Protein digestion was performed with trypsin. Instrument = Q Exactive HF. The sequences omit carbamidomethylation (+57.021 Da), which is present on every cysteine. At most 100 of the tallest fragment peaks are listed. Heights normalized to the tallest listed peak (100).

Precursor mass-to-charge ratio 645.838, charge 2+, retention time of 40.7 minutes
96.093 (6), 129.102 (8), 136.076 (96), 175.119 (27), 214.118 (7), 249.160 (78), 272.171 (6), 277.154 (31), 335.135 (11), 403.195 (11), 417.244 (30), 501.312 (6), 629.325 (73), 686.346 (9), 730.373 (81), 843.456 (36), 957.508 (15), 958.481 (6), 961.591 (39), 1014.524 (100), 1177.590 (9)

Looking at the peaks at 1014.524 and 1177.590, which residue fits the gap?
The interval measures 163.066 and matches tyrosine (Y), residue mass 163.063.

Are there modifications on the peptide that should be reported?
None to report.

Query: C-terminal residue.
Arginine [R].

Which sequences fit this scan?
LYGNITPDIER (0.99)

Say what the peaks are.
175.12 y1+, 417.24 y3+, 629.33 y5+, 730.37 y6+, 843.46 y7+, 957.51 y8+, 1014.52 y9+, 1177.59 y10+, 277.15 b2+, 249.16 a2+, 335.14 internal YGN, 136.08 Y immonium